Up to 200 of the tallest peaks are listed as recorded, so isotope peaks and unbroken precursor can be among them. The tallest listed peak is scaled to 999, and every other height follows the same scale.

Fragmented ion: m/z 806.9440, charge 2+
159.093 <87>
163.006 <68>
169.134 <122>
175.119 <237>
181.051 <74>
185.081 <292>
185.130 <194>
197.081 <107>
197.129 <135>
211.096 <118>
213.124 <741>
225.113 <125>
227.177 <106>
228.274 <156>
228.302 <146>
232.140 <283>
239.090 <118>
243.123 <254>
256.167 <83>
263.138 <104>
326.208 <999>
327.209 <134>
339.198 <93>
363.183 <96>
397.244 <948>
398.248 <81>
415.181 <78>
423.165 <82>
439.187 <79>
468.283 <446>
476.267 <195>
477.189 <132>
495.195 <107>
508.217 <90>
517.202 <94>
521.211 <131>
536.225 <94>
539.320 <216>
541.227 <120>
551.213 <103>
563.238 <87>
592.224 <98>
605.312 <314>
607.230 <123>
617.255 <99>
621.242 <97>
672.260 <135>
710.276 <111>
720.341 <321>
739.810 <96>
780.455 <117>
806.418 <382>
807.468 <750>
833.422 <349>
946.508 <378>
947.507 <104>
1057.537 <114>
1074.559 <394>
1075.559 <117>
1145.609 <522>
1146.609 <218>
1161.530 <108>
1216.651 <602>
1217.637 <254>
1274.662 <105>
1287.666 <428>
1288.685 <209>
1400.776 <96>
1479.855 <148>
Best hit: (+42.01)-AVLAAAQLLDELMGR
Reliability: almost certain
Mods: acetylation on the N-terminus
Calculated monoisotopic mass: 1611.8654 Da
Intensity explained: 60%
Backbone bonds with an ion: 13 of 14
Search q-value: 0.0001
Measured neutral mass: 1611.873 Da
Fragment matches:
- y1, 175.119
- a2, 185.130
- b2, 213.124
- int LL, 227.177
- y2, 232.140
- int LAA, 256.167
- b3, 326.208
- b3 M+1, 327.209
- y3, 363.183
- b4, 397.244
- b4 M+1, 398.248
- b5, 468.283
- y4, 476.267
- b6, 539.320
- y5, 605.312
- y6, 720.341
- b8, 780.455
- y7, 833.422
- y8, 946.508
- y8 M+1, 947.507
- y9-NH3, 1057.537
- y9, 1074.559
- y9 M+1, 1075.559
- y10, 1145.609
- y10 M+1, 1146.609
- y11, 1216.651
- y12, 1287.666
- y13, 1400.776

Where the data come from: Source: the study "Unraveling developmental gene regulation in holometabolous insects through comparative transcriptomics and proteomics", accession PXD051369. Sample origin: Bombyx mori. Experimental condition: material: whole animal; time: egg, freshly laid (white); stage: egg. Protease: trypsin. Precursors were fragmented using HCD; instrument: Orbitrap Exploris 480.